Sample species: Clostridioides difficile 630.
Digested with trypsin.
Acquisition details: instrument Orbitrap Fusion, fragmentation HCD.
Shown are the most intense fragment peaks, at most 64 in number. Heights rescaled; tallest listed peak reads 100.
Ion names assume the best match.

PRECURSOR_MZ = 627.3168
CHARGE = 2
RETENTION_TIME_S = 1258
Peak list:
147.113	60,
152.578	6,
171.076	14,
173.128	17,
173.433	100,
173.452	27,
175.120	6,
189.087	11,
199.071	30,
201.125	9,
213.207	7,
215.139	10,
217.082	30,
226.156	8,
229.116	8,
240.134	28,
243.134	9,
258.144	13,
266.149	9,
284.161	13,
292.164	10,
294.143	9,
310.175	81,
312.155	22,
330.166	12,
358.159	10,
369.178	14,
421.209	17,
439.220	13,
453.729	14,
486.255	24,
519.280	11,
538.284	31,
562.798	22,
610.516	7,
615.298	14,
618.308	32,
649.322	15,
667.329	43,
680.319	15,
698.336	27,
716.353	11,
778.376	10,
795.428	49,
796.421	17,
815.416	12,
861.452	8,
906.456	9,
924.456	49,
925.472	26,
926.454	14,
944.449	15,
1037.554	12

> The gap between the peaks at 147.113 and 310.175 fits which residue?
The spacing comes out at 163.062. That corresponds to tyrosine (Y), residue mass 163.063.

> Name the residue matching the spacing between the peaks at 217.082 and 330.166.
The step is 113.084; leucine or isoleucine (L/I) has residue mass 113.084 and matches it.

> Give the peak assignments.
y1+: 147.113
y2+: 310.175
y3+: 439.220
y4+: 538.284
y5+: 667.329
y6+: 795.428
y7+: 924.456
y8+: 1037.554
y8++: 519.280
y9++: 562.798
b2+: 217.082
b3+: 330.166
b6+: 716.353
b7+: 815.416
b8+: 944.449
y2-H2O+: 292.164
y3-H2O+: 421.209
y5-H2O+: 649.322
y7-H2O+: 906.456
y7-H2O++: 453.729
b2-H2O+: 199.071
b3-H2O+: 312.155
b6-H2O+: 698.336
b8-H2O+: 926.454
a2+: 189.087
parent-H2O++: 618.308
SI-CO internal: 173.128
SI internal: 201.125
IE-CO internal: 215.139
EK-H2O internal: 240.134
IE internal: 243.134
EK internal: 258.144
EVE internal: 358.159
EKEV internal: 486.255

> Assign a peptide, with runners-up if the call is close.
1. ESIEKEVEYK, 99%

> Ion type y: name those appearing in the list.
y1, y2, y3, y4, y5, y6, y7, y8 and y9.

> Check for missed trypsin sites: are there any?
1 skipped, after K5.

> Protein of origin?
Transcription termination factor Rho (rho, Q180Y6), residues 78 to 87.

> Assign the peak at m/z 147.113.
The peak at m/z 147.113 is the ion y1+, which here means the last residue (K), charge 1+.